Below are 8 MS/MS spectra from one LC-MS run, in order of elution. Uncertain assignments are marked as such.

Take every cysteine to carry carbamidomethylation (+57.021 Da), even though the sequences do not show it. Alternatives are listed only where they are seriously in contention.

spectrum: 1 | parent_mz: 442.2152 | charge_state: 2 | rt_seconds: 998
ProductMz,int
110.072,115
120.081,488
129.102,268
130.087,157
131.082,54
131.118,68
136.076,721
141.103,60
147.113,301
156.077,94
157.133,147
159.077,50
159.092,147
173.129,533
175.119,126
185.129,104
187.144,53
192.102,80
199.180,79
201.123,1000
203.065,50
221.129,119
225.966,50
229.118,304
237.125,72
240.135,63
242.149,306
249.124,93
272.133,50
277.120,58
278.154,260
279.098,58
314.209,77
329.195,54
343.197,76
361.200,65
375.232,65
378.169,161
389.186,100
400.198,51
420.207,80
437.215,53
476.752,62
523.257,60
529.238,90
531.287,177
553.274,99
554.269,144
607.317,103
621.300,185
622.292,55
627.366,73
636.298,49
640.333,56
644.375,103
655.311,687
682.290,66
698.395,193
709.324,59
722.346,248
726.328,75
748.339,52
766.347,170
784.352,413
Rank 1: VETFEMK
Estimated probability: 90%
Modified residues: none; Calculated mass: 882.4157 Da; Cleavages seen: 5 of 6; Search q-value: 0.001; Order not shown by the fragments: F4-E5
Explained peaks:
- immonium F, 120.081
- y1-18, 129.102
- y1-17, 130.087
- y1, 147.113
- a2, 201.123
- b2, 229.118
- y2, 278.154
- ETF internal, 378.169
- y3-18, 389.186
- y4, 554.269
- y5, 655.311
- y6-18, 766.347
- y6, 784.352

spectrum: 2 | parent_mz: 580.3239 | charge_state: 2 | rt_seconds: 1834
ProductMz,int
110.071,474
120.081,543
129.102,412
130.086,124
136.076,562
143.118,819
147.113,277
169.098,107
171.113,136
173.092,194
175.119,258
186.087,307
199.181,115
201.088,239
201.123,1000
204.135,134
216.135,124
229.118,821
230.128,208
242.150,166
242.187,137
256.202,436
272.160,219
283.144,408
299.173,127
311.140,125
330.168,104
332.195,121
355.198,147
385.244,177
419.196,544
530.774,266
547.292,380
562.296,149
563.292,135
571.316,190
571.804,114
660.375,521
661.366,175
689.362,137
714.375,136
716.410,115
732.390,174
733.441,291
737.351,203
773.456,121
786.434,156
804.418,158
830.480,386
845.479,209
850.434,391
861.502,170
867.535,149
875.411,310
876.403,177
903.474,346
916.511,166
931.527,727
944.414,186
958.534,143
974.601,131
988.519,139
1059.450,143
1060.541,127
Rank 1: no reliable match

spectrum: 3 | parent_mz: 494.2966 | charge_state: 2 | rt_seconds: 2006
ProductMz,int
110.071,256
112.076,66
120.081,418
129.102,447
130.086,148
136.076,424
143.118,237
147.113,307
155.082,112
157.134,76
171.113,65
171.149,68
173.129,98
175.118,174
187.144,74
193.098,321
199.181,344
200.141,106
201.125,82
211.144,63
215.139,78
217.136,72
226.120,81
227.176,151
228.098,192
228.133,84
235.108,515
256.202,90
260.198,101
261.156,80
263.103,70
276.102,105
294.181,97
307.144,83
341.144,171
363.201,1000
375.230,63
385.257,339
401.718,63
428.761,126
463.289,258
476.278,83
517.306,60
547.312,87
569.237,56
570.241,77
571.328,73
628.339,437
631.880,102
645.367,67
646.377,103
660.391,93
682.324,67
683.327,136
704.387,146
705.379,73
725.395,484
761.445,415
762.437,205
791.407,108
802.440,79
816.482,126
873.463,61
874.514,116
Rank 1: not identified

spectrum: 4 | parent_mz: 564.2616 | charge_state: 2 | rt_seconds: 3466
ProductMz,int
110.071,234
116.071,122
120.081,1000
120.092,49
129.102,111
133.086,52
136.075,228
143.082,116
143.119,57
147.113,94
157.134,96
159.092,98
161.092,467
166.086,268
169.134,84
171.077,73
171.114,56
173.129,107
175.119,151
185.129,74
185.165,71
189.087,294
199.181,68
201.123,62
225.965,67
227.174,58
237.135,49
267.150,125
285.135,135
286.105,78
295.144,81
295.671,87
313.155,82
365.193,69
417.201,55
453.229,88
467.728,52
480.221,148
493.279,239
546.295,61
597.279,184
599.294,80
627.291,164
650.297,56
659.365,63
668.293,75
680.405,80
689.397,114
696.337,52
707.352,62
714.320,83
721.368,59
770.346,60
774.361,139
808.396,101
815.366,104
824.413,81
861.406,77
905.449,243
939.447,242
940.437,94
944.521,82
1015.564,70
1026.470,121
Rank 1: no reliable match

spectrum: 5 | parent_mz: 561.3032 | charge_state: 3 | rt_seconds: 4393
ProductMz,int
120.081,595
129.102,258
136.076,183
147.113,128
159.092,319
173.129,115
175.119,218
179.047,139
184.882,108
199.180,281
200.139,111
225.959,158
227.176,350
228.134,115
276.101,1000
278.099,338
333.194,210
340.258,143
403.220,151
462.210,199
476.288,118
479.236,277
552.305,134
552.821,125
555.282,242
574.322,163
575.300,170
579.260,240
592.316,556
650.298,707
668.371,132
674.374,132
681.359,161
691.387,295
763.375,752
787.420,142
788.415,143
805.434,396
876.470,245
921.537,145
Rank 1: not identified
Some peaks fit a peptide that may have been co-isolated: QHGGVIVNIIADMWK/3 at m/z 560.97, with y1 147.113, y2 333.194, b5 479.236, y4 579.260, b6 592.316, y5 650.298, b7 691.387, b8 805.434, y7 876.470

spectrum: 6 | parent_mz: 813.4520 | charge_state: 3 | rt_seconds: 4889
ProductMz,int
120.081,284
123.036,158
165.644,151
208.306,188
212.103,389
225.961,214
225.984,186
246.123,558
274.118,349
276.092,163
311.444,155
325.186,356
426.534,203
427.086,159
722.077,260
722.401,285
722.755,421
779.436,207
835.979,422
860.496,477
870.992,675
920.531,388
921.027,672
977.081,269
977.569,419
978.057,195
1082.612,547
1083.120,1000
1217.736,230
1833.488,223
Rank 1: unidentified

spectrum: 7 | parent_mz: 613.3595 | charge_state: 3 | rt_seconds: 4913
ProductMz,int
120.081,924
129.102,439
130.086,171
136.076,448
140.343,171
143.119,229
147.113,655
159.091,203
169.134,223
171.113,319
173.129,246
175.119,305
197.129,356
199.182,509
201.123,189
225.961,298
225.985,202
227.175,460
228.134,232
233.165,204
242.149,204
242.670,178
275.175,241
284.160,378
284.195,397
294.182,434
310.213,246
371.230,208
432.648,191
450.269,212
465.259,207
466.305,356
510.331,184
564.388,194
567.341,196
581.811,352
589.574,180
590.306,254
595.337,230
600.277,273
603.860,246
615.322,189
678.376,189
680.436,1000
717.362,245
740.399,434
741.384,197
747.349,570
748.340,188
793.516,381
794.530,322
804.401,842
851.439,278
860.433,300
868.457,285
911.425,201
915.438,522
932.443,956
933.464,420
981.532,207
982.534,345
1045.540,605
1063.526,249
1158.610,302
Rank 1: LGLLSPVILQSM[Oxidation]YIFK
Estimated probability: 90%
Modified residues: oxidation on M12; Calculated mass: 1837.0423 Da; Cleavages seen: 9 of 15; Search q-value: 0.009; Order not shown by the fragments: L1-G2, L4-V7, M12-I14
Explained peaks:
- immonium F, 120.081
- y1-18, 129.102
- y1-17, 130.086
- immonium Y, 136.076
- a2, 143.119
- y1, 147.113
- PV-28 internal, 169.134
- b2, 171.113
- LS-28 internal, 173.129
- PV internal, 197.129
- LL-28 internal, 199.182
- LS internal, 201.123
- LL internal, 227.175
- LQ internal, 242.149
- SPV internal, 284.160
- b3, 284.195
- y2, 294.182
- PVI internal, 310.213
- GLLS internal, 371.230
- b5-18, 466.305
- b7, 680.436
- y5, 717.362
- y6-64, 740.399
- b8, 793.516
- y6, 804.401
- y7-64, 868.457
- y7-17, 915.438
- y7, 932.443
- y8, 1045.540
- y9, 1158.610

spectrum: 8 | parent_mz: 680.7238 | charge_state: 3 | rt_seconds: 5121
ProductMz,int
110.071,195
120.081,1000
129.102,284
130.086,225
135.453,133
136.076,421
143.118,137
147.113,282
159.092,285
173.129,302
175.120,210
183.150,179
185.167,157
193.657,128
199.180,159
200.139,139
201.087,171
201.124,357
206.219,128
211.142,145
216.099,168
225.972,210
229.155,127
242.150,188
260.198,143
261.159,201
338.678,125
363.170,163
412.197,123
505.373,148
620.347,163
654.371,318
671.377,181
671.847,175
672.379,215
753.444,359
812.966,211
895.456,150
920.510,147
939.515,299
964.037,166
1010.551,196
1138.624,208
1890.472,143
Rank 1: LSSQFILLQAWVAHLWK
Estimated probability: 90%
Modified residues: none; Calculated mass: 2039.1357 Da; Cleavages seen: 9 of 16; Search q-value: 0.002; Order not shown by the fragments: S3-Q4, F5-L8, A13-W16
Explained peaks:
- immonium H, 110.071
- immonium F, 120.081
- y1-18, 129.102
- y1-17, 130.086
- y1, 147.113
- immonium W, 159.092
- a2, 173.129
- b2, 201.124
- SQ internal, 216.099
- LQ internal, 242.150
- FI internal, 261.159
- y5, 654.371
- y6, 753.444
- y13^2, 812.966
- y15^2, 920.510
- y7, 939.515
- y16^2, 964.037
- y8, 1010.551
- y9, 1138.624

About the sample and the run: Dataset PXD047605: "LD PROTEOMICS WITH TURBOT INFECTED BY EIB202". Sample species: Scophthalmus maximus. Turbot were injected intraperitoneally with PBS, live Edwardsiella piscicida EIB202, or inactivated EIB202 to test how immune stimulation changes the liver lipid droplet proteome. Liver lipid droplets were isolated 48 hours after injection and analysed by label-free quantitative proteomics. Sample conditions: material: liver lipid droplets; time: 48 hours post-injection; treatment: PBS injection (control). The protease used was trypsin. Instrument: Q Exactive HF, HCD.